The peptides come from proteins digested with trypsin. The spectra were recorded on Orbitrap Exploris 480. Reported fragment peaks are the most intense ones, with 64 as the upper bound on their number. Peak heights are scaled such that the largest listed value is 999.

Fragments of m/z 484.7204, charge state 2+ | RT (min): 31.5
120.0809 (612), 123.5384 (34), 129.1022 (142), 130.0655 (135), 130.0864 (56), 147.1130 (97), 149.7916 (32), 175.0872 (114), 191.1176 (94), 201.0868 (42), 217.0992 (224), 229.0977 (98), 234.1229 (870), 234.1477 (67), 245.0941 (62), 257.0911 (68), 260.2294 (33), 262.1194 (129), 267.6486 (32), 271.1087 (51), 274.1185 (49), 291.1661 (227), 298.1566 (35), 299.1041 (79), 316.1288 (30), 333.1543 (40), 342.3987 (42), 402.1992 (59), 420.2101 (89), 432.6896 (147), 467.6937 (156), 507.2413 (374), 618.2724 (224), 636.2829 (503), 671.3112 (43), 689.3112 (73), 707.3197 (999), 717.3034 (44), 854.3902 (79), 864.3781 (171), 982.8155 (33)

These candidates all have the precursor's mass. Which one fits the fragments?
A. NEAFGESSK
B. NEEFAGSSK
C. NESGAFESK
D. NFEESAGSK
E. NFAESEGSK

E, peptide NFAESEGSK. The b and y ions that match come to 4 for A, 3 for B, 3 for C, 6 for D and 10 for E.

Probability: 99%
Peaks accounted for: 707.3197 (y7), 234.1229 (a2), 120.0809 (imm F), 636.2829 (y6), 507.2413 (y5), 291.1661 (y3), 618.2724 (y6-H2O), 129.1022 (y1-H2O), 262.1194 (b2), 147.1130 (y1), 420.2101 (y4), 854.3902 (y8), 689.3112 (y7-H2O), 234.1477 (y2), 245.0941 (b2-NH3), 402.1992 (y4-H2O), 130.0864 (y1-NH3), 201.0868 (internal AE), 333.1543 (b3), 316.1288 (b3-NH3)